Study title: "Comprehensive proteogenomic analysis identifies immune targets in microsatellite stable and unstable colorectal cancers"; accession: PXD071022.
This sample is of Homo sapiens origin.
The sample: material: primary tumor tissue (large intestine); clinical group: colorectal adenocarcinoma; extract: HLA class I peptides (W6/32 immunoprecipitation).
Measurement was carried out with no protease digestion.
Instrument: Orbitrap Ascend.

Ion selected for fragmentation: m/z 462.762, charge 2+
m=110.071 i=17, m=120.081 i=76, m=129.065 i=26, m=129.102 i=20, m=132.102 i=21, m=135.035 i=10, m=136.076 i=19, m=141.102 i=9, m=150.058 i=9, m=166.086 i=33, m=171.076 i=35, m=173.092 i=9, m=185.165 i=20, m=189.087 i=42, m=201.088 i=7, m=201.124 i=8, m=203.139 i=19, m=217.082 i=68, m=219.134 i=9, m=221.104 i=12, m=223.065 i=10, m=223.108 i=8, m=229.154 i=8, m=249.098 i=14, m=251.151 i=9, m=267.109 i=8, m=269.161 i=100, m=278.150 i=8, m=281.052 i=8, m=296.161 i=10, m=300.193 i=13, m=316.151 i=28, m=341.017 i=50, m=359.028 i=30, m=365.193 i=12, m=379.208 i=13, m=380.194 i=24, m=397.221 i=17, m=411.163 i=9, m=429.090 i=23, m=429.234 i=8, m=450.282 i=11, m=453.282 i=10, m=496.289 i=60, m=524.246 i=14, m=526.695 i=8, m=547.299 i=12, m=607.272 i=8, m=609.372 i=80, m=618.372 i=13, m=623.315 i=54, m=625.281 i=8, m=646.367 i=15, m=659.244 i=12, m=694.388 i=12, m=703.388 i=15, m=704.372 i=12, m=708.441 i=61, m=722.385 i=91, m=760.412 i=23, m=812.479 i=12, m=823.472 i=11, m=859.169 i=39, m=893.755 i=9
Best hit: TDVIVQHL [99%]
Calculated monoisotopic mass: 923.5076 Da
Bond coverage: 7 of 7
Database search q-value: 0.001
Source protein: Intraflagellar transport protein 122 homolog (IFT122, Q9HBG6)
Order not shown by the fragments: none
Annotation: H immonium = 110.071, y1+ = 132.102, a2+ = 189.087, b2+ = 217.082, y2-H2O+ = 251.151, y2+ = 269.161, b3+ = 316.151, int VQH = 365.193, y3-H2O+ = 379.208, y3-NH3+ = 380.194, y3+ = 397.221, b4+ = 429.234, y4+ = 496.289, y5+ = 609.372, y6+ = 708.441, y7+ = 823.472